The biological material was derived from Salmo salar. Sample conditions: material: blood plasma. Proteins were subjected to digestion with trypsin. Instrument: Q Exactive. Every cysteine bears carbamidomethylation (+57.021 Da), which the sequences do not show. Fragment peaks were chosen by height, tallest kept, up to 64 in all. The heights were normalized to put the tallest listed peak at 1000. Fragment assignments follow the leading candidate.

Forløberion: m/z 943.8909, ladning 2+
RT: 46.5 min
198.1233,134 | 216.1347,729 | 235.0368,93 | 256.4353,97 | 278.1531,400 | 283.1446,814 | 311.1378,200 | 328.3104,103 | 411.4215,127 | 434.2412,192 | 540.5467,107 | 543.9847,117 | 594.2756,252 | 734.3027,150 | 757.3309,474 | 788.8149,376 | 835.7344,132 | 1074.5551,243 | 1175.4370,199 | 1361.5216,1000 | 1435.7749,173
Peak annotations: 278.1531 y2 +MK, 434.2412 y4 +GV, 594.2756 y5 +C, 757.3309 y6 +Y, 1175.4370 y9 +CEE, 1361.5216 y11 +GE, 788.8149 y13^2+ +SK, 311.1378 b2 +FY, 283.1446 a2, 198.1233 internal-SK-H2O, 216.1347 internal-SK
Rank 1: FYSKGECEEYCGVMK (near certain, 99%)
Elemental formula: C81H119N19O27S3
Calculated mass: 1885.7685 Da
Share of listed intensity explained: 78%
Organism: Salmo salar
Residues the ladder does not order: F1-Y2, S3-K4, G5-E6, C7-E9, G12-V13, M14-K15